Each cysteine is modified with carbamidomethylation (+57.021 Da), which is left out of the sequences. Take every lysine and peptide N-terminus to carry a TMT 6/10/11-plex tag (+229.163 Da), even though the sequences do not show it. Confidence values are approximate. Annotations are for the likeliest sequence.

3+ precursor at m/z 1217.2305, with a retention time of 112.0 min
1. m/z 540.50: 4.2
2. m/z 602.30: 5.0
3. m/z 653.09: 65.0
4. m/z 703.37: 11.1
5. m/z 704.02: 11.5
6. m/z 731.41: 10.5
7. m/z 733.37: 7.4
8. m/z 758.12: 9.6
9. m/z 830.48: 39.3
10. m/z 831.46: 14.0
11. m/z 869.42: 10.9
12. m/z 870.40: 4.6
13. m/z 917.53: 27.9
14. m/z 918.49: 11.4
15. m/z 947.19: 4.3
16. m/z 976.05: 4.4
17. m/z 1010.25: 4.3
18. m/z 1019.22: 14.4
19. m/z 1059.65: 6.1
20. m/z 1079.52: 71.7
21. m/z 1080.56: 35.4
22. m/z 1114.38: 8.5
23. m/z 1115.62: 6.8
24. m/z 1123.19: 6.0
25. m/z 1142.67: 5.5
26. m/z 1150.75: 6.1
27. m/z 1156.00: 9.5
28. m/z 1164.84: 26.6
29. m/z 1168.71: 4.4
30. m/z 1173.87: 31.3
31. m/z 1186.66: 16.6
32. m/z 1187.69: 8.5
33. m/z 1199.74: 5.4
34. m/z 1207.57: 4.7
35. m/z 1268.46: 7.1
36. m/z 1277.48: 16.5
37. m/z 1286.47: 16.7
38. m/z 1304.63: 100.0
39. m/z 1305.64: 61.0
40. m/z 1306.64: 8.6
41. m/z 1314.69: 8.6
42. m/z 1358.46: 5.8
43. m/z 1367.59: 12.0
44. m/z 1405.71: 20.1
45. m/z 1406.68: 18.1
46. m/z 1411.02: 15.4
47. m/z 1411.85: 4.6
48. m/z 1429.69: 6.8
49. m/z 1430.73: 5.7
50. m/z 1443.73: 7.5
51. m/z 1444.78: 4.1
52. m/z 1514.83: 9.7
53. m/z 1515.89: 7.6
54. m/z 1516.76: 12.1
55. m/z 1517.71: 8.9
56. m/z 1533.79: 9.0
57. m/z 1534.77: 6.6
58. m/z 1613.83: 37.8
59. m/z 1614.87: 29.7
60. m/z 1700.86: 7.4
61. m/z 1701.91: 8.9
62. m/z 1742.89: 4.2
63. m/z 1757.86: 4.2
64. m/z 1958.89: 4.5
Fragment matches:
869.42,y6
1079.52,y8
540.50,y8++
1150.75,y9
1207.57,y10
1304.63,y11
653.09,y11++
1405.71,y12
1533.79,y14
947.19,y19++
1019.22,y21++
1268.46,y27++
1367.59,y29++
1411.02,y30++
602.30,b4
731.41,b5
830.48,b6
917.53,b7
1115.62,b9
1186.66,b10
1314.69,b12
1443.73,b13
1514.83,b14
758.12,b14++
1613.83,b15
1700.86,b16
1757.86,b17
1958.89,b20
1123.19,b24++
1173.87,b25++
1286.47,b28++
1516.76,y14-NH3
1010.25,y21-H2O++
1114.38,b24-H2O++
1164.84,b25-H2O++
703.37,a5 or y12++
831.46,b6 M+1
870.40,y6 M+1
1080.56,y8 M+1
1187.69,b10 M+1
1305.64,y11 M+1
1406.68,y12 M+1
1444.78,b13 M+1
1515.89,b14 M+1
1517.71,y14-NH3 M+1
1534.77,y14 M+1
1614.87,b15 M+1
1701.91,b16 M+1
Putative peptide: N[Deamidated]GEAEVSPTAGAEAVSGGGSGTGATPGAPLCCTLCR
Match confidence: 95%
Mods: deamidation on N1
Molecular formula: C144[13C]4H242N43[15N]O57S3
Bond coverage: 20 of 35
Protein: Interferon regulatory factor 2-binding protein 1 (IRF2BP1, Q8IU81)
Location: 472-507
Species: Homo sapiens
Precursor neutral mass: 3648.670 Da
Order not fixed by the main ion series: N1-A4, P8-T9, G11-A12, G18-S20, G21-T22, G23-A24, P29-L30, C31-R36

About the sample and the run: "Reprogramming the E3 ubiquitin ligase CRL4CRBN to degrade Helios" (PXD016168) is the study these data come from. Species: Homo sapiens. Sample details: run type: fraction series; strain: Jurkat; material: cells; health: T-cell acute lymphoblastic leukemia cell line; time: 4 hours; tmt channels: vehicle (DMSO) x3, ALV1 1 µM, ALV2 1 µM; fraction: 22. Digestion protease: trypsin. Instrument = Orbitrap Fusion Lumos; fragmentation = CID. Fragment tolerance: 0.5 m/z.